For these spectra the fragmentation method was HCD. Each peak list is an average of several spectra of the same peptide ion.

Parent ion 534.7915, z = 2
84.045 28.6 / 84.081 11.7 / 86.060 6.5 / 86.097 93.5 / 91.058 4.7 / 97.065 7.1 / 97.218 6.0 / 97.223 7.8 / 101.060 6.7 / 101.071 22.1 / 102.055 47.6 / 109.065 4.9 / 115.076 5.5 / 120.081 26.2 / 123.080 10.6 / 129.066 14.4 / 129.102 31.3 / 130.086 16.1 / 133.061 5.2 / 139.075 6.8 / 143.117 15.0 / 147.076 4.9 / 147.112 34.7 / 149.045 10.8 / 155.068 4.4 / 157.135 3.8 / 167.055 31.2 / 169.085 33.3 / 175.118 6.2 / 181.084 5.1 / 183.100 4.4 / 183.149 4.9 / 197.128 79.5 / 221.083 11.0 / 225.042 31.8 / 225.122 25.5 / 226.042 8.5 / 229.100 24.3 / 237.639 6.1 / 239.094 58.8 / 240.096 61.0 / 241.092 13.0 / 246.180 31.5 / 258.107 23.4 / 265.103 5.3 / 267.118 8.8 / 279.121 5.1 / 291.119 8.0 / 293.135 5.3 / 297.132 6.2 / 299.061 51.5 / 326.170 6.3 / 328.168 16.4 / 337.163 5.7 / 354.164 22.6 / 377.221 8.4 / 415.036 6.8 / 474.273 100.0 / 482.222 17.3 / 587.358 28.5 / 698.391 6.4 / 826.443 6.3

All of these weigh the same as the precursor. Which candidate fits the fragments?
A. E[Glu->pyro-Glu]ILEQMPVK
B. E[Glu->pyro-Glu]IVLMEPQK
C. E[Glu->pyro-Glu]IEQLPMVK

Option C.

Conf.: secure
What each peak is: 474.273 -> y4, 86.097 -> imm(L/I), 197.128 -> a2, 240.096 -> EQ-H2O internal, 102.055 -> imm(E), 147.112 -> y1, 246.180 -> y2, 129.102 -> y1-H2O, 84.045 -> a1, 587.358 -> y5, 225.122 -> b2, 229.100 -> PM internal, 258.107 -> EQ internal, 354.164 -> b3, 101.071 -> imm(Q), 482.222 -> b4, 328.168 -> PMV internal, 130.086 -> y1-NH3, 84.081 -> imm(K-NH3), 377.221 -> y3, 698.391 -> y6-NH3, 326.170 -> a3, 826.443 -> y7-H2O, 237.639 -> y4++